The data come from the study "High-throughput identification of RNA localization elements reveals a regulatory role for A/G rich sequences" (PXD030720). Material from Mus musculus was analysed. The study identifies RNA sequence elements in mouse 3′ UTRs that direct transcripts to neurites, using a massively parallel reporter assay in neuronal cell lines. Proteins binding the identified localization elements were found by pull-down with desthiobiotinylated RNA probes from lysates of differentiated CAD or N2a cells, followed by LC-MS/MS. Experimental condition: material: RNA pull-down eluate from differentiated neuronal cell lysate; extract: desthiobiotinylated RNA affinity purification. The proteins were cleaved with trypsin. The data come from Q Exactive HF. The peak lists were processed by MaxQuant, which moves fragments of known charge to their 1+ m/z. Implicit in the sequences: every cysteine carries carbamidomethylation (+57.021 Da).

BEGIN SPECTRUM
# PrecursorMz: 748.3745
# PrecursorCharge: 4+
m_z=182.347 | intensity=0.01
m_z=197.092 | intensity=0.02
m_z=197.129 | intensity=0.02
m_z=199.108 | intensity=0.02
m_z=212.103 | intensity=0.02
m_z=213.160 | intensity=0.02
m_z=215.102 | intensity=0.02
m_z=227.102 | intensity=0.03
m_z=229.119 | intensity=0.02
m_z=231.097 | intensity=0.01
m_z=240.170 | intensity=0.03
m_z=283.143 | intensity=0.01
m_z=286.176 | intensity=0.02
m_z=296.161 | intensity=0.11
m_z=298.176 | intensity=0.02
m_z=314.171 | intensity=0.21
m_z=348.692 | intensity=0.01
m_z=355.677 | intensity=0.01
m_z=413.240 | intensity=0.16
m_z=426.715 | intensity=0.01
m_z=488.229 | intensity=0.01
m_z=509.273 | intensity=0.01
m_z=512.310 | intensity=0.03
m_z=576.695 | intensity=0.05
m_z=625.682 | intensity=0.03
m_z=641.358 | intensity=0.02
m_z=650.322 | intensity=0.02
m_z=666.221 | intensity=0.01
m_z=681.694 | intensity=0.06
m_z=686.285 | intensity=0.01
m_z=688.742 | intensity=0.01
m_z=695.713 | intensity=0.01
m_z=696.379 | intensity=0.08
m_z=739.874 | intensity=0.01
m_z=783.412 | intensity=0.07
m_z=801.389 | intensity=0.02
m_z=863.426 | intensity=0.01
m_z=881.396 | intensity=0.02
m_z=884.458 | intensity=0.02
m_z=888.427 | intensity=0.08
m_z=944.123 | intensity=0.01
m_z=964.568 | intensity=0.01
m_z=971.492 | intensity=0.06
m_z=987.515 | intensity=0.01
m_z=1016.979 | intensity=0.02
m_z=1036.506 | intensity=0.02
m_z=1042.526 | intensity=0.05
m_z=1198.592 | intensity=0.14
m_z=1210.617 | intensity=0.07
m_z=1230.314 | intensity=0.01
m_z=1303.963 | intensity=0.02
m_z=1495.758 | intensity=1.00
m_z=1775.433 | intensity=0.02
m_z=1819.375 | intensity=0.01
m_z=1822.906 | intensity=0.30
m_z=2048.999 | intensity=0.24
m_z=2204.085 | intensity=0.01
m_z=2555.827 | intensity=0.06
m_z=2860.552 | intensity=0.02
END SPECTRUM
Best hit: [Acetyl]-ATVVVEATEPEPSGSIGNPAASTSPSLSHR (0.90)
Calculated mass: 2989.4629 Da
Precursor mass error: +2.0 ppm
Source protein: Microtubule-associated protein 1B (Map1b, P14873)
Residues: 2-31
Protein's organism: Mus musculus
Observed mass: 2989.469 Da
Ion assignments:
* 1822.906 = y19
* 2048.999 = y21
* 314.171 = b3
* 413.240 = b4
* 296.161 = b3-H2O
* 696.379 = y6
* 783.412 = y7
* 1210.617 = y12
* 971.492 = y9
* 1042.526 = y10
* 512.310 = b5
* 227.102 = int EP
* 286.176 = a3
* 199.108 = int EP-CO
* 298.176 = int PSL
* 884.458 = y8
* 212.103 = int NP
* 229.119 = int VE
* 215.102 = b2
* 197.092 = b2-H2O
* 863.426 = y18^2
* 348.692 = y6^2
* 231.097 = int TE